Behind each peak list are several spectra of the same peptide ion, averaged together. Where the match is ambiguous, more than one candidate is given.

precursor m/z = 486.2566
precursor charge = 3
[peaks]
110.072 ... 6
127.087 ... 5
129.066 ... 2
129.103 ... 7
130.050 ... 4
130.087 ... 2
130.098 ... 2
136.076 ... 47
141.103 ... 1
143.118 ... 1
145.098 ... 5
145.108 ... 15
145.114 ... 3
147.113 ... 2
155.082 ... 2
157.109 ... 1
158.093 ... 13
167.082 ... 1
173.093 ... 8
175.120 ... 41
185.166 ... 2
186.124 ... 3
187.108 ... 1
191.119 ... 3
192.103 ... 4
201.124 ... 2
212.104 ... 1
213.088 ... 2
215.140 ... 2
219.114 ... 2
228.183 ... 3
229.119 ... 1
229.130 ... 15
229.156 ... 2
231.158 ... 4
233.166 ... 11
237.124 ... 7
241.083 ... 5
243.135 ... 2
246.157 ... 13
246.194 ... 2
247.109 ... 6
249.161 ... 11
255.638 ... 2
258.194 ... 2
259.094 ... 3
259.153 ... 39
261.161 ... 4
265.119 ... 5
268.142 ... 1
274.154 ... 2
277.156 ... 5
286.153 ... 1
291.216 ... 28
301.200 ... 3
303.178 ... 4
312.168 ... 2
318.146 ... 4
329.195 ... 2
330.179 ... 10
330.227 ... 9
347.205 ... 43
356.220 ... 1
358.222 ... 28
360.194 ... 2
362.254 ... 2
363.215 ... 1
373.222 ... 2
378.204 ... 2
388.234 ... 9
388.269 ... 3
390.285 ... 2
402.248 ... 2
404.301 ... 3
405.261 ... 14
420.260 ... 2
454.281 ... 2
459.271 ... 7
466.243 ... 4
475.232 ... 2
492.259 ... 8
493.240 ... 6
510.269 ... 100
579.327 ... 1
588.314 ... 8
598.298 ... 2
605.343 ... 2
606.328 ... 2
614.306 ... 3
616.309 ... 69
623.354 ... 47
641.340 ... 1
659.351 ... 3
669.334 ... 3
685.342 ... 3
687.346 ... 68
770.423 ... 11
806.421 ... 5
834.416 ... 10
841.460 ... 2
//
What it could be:
1) (itraq4)-NVEEAFLYTAR	high
Modified residues: an iTRAQ 4-plex tag on the N-terminus
Matched intensity: 82%
What each peak is: y1 = 175.12, y2 = 246.16, y3 = 347.21, y4 = 510.27, y4^2 = 255.64, y5 = 623.35, y6 = 770.42, y7 = 841.46, b1 = 259.15, b2 = 358.22, b4 = 616.31, b5 = 687.35, b6 = 834.42, y1-H2O = 157.11, y1-NH3 = 158.09, y2-NH3 = 229.13, y3-H2O = 329.20, y3-NH3 = 330.18, y4-H2O = 492.26, y4-NH3 = 493.24, y5-H2O = 605.34, y5-NH3 = 606.33, y5-H2O^2 = 303.18, b4-H2O = 598.30, b5-H2O = 669.33, a1 = 231.16, a2 = 330.23, a3 = 459.27, a4 = 588.31, a5 = 659.35, a6 = 806.42, int. TA-CO = 145.10, int. TA-H2O = 155.08, int. TA = 173.09, int. AF-CO = 191.12, int. VE-CO = 201.12, int. AF = 219.11, int. VE = 229.12, int. FL-CO = 233.17, int. YT-CO = 237.12, int. EE-H2O = 241.08, int. YT-H2O = 247.11, int. LY-CO = 249.16, int. EE = 259.09, int. FL = 261.16, int. YT = 265.12, int. LY = 277.16, int. LYT-H2O = 360.19, int. LYT = 378.20, immonium Y = 136.08, intact tag = 145.11

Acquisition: Material from Plasmodium falciparum was analysed. The experiment used HCD for fragmentation.